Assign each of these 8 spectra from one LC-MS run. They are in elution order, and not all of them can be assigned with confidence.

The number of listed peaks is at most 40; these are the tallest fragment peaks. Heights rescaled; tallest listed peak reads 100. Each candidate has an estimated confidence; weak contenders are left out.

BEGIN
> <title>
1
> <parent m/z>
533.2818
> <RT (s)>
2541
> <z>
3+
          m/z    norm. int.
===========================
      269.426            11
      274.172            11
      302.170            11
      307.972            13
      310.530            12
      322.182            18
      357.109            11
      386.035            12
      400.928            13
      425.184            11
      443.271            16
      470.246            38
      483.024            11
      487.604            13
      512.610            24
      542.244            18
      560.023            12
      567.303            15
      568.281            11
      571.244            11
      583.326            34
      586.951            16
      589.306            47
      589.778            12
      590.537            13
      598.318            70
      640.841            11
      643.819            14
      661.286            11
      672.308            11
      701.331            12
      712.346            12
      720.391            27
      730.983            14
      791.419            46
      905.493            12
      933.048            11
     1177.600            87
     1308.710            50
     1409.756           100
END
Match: TSTIQYLAHITGHR - confident
Modifications: none
Molecular formula: C70H112N22O21
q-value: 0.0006
Protein match: Midasin (MDN1, Q9NU22)
Residues: 684-697
Measured neutral mass: 1596.824 Da
Fragment matches:
470.246	y4
583.326	y5
720.391	y6
791.419	y7
598.318	y10^2+
1308.710	y11
1409.756	y12
1177.600	y10-18
589.306	y10-18^2+
302.170	STI internal

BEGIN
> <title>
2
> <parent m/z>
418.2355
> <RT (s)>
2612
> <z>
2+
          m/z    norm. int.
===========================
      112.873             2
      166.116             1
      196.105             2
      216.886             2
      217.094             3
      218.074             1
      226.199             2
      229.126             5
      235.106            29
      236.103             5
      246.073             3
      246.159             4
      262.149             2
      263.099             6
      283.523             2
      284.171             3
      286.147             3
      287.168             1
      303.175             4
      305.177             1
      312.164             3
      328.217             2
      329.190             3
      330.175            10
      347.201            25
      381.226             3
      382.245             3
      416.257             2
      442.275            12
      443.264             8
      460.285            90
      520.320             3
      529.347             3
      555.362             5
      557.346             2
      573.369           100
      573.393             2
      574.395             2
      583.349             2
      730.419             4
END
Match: DFLLTAR - confident
Modifications: none
Molecular formula: C38H62N10O11
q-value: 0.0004
Protein match: Large ribosomal subunit protein eL38 (RPL38, P63173)
Residues: 10-16
Measured neutral mass: 834.456 Da
Fragment matches:
246.159	y2
347.201	y3
460.285	y4
573.369	y5
263.099	b2
229.126	y2-17
329.190	y3-18
330.175	y3-17
442.275	y4-18
443.264	y4-17
555.362	y5-18
235.106	a2

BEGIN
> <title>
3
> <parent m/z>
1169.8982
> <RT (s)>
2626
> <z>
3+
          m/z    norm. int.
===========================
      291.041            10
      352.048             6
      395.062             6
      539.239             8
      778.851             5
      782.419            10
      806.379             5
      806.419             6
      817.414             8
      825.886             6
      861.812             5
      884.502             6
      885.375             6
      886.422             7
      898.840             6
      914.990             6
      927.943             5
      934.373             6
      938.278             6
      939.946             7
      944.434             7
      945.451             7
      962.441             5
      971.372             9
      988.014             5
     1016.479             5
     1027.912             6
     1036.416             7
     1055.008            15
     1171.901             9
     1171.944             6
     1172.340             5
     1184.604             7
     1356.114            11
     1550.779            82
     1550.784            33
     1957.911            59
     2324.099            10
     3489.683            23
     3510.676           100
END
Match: TSSVVEEHFQASVSPTEAAPPATGDQSPGLGTQPK - possible
Measured neutral mass: 3506.673 Da
Fragment matches:
1184.604	y12
1550.779	y16
1016.479	b9
1957.911	b19
2324.099	b23
1356.114	b27^2+

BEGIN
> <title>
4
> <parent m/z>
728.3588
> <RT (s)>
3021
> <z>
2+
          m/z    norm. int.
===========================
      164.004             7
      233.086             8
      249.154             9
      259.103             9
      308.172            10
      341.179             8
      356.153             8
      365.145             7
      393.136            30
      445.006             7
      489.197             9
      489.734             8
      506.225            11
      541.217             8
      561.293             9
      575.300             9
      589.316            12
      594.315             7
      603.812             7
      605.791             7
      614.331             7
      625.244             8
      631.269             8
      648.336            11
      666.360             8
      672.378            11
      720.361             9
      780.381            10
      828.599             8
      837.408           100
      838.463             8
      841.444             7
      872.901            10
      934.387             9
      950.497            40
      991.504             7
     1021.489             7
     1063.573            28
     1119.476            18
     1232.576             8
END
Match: NDYLIGDVYVER - probable
Modifications: none
Molecular formula: C65H98N16O22
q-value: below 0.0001
Protein match: E3 ubiquitin-protein ligase listerin (LTN1, O94822)
Residues: 784-795
Measured neutral mass: 1454.703 Da
Fragment matches:
780.381	y6
837.408	y7
950.497	y8
1063.573	y9
393.136	b3
506.225	b4
648.336	y5-17
489.197	b4-17
365.145	a3

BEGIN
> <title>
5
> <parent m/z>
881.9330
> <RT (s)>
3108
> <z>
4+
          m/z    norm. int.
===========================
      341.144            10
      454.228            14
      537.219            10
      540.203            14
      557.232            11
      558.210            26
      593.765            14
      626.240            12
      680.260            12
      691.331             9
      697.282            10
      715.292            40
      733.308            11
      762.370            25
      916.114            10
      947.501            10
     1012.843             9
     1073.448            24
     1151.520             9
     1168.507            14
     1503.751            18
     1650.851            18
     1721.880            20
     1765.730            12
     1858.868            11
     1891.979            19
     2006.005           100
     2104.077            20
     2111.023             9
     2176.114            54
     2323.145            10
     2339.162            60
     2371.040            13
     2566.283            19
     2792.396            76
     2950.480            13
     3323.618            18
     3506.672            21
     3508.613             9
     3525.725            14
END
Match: SNGTNTSAPQDIYAVNGIAFHPVHGTLATVGSDGR - probable
Modifications: none
Molecular formula: C151H234N46O52
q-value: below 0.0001
Protein match: mRNA export factor RAE1 (RAE1, P78406)
Residues: 262-296
Measured neutral mass: 3523.703 Da
Fragment matches:
691.331	y7
762.370	y8
1503.751	y15
1650.851	y16
1721.880	y17
1891.979	y19
2006.005	y20
2176.114	y22
2339.162	y23
2792.396	y27
2950.480	y29
3323.618	y33
733.308	b8
1073.448	b11
557.232	b6-18
558.210	b6-17
715.292	b8-18
1168.507	b12-18
341.144	PQD internal
454.228	PQDI internal

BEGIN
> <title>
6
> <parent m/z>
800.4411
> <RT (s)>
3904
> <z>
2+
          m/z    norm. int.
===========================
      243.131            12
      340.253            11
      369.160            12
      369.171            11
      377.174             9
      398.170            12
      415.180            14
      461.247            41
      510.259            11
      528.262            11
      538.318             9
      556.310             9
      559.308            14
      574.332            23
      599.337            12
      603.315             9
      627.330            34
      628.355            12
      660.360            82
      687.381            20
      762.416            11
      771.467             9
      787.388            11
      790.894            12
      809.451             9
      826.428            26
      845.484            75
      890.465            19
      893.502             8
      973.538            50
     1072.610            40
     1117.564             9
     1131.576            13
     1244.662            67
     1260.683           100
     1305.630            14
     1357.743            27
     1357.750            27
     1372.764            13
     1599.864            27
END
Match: LELGDVQALSLWQK - confident
Modifications: none
Molecular formula: C73H118N18O22
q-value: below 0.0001
Protein match: Probable arginine--tRNA ligase, mitochondrial (RARS2, Q5T160)
Residues: 230-243
Measured neutral mass: 1598.868 Da
Fragment matches:
461.247	y3
574.332	y4
845.484	y7
973.538	y8
1072.610	y9
1244.662	y11
1357.750	y12
243.131	b2
528.262	b5
627.330	b6
826.428	b8
510.259	b5-18
599.337	a6
1599.864	p
415.180	ELGD internal

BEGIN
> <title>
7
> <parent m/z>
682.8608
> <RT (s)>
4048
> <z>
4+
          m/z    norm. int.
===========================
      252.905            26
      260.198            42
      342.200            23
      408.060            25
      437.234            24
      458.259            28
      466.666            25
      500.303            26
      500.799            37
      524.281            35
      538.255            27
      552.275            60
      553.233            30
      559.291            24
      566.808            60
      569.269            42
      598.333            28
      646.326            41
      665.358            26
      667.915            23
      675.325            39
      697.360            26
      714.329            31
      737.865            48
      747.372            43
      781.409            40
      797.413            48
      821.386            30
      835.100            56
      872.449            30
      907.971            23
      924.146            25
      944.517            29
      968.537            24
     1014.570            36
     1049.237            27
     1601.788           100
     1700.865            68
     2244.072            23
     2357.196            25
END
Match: ILDSVLHHLVPAWDHTLGTFSEIK - probable
Modifications: none
Molecular formula: C127H194N32O35
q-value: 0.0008
Protein match: E3 ubiquitin-protein ligase HECTD3 (HECTD3, Q5T447)
Residues: 417-440
Measured neutral mass: 2727.414 Da
Fragment matches:
260.198	y2
781.409	y7
566.808	y10^2+
1601.788	y14
1700.865	y15
872.449	y23^3+
342.200	b3
458.259	b8^2+

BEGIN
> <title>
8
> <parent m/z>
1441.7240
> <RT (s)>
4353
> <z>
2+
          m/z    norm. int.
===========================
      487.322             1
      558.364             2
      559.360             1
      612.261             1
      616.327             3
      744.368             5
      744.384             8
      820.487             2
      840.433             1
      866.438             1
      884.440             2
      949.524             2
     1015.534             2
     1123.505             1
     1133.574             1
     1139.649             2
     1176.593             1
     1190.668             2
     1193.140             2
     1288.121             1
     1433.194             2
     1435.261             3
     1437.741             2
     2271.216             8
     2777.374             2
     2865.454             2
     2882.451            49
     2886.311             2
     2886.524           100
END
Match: QENANAVLLELLEDTDVSAIPSEVQGK - possible
Measured neutral mass: 2881.433 Da
Fragment matches:
744.384	y7
1015.534	y10
840.433	b8
1437.741	b13
1433.194	p-17^2+
2882.451	p

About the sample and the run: Sampled organism(s): Homo sapiens. Digestion enzyme: trypsin.